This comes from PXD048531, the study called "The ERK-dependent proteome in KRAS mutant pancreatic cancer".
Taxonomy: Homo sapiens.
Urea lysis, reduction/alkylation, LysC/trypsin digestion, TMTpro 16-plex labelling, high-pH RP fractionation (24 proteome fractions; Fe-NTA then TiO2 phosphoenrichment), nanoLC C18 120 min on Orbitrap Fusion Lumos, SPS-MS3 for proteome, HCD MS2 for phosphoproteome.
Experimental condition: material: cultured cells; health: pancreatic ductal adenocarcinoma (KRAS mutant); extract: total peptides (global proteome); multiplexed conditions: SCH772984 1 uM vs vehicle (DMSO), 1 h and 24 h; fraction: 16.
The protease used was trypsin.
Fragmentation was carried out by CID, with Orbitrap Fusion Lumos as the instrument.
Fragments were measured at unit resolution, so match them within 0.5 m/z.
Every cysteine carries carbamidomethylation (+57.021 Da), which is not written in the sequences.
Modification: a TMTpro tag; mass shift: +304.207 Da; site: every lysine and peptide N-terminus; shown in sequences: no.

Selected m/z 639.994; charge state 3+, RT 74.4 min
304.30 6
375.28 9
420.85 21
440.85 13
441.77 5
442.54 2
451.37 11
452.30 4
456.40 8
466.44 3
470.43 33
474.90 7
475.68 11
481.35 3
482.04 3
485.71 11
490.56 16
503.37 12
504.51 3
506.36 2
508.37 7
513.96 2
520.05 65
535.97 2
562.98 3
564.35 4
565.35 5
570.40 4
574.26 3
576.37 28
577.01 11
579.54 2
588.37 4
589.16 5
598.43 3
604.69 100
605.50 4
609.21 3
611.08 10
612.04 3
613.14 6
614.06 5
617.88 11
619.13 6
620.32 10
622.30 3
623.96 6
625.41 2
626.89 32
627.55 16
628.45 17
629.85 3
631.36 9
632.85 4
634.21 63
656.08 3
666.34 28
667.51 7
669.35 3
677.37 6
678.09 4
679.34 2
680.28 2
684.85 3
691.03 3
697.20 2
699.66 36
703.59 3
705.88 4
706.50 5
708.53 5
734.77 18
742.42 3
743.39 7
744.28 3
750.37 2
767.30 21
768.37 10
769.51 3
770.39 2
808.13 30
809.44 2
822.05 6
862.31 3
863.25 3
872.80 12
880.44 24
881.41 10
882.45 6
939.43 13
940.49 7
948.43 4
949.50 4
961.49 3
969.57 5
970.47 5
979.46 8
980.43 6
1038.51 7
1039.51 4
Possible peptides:
1. YCDPVVLTYQAER (0.99)
Elemental formula: C79[13C]7H133N19[15N]2O26S | Share of listed intensity explained: 56% | Protein: CCR4-NOT transcription complex subunit 1 (CNOT1, A5YKK6) | Protein's organism: Homo sapiens | Order not fixed by the main ion series: Y1-C2
Ions assigned: 304.30 -> y2 | 375.28 -> y3 | 503.37 -> y4 | 666.34 -> y5 | 767.30 -> y6 | 880.44 -> y7 | 440.85 -> y7^2 | 979.46 -> y8 | 490.56 -> y8^2 | 628.45 -> b2 | 743.39 -> b3 | 420.85 -> b4^2 | 939.43 -> b5 | 470.43 -> b5^2 | 1038.51 -> b6 | 520.05 -> b6^2 | 576.37 -> b7^2 | 626.89 -> b8^2 | 808.13 -> b11^2 | 872.80 -> b12^2 | 617.88 -> b8-H2O^2 | 699.66 -> b9-H2O^2 | 634.21 -> prec-H2O^3 | 504.51 -> y4 isotope | 667.51 -> y5 isotope | 744.28 -> b3 isotope | 768.37 -> y6 isotope | 881.41 -> y7 isotope | 940.49 -> b5 isotope | 1039.51 -> b6 isotope